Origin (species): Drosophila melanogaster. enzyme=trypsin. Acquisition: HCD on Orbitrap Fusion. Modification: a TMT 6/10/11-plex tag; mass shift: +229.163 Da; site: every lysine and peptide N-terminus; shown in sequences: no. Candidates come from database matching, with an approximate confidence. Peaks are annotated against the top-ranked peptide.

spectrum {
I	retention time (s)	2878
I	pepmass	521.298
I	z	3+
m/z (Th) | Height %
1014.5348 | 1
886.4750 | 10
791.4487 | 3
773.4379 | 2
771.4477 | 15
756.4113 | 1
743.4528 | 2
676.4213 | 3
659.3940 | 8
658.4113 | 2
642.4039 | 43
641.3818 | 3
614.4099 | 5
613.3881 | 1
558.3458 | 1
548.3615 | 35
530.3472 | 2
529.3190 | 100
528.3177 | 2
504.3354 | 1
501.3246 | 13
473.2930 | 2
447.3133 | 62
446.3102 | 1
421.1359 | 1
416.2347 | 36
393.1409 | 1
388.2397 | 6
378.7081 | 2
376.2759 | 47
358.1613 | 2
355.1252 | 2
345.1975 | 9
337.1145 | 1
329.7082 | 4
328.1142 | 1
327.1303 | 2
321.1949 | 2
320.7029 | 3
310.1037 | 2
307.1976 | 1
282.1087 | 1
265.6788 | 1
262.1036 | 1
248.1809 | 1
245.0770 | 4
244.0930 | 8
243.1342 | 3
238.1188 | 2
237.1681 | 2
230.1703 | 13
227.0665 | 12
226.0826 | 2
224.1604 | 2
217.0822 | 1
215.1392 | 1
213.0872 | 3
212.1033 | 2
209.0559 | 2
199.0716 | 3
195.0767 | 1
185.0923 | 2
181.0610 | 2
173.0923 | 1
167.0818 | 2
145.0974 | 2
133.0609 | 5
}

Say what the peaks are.
376.2759 → y1 +K
447.3133 → y2 +A
224.1604 → y2(2+)
548.3615 → y3 +T
676.4213 → y4 +Q
791.4487 → y5 +D
345.1975 → b1 +D
416.2347 → b2 +A
529.3190 → b3 +L
642.4039 → b4 +I
771.4477 → b5 +E
886.4750 → b6 +D
1014.5348 → b7 +Q
530.3472 → y3-H2O
265.6788 → y3-H2O(2+)
658.4113 → y4-H2O
659.3940 → y4-NH3
329.7082 → y4-H2O(2+)
773.4379 → y5-H2O
388.2397 → a2
501.3246 → a3
614.4099 → a4
743.4528 → a5
145.0974 → int. TA-CO
173.0923 → int. TA
215.1392 → int. IE-CO
217.0822 → int. ED-CO
227.0665 → int. ED-H2O
243.1342 → int. IE
244.0930 → int. DQ
245.0770 → int. ED
358.1613 → int. IED
230.1703 → cleaved tag

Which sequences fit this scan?
DALIEDQTAK, 0.99

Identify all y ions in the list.
y1, y2, y3, y4 and y5.

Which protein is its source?
Fatty acid synthase (FASN1, B7Z001), residues 2006 to 2015.

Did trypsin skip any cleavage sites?
Missed cleavages: none.

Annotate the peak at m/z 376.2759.
The peak at m/z 376.2759 is assigned to y1, which represents the last residue (K), charge 1+.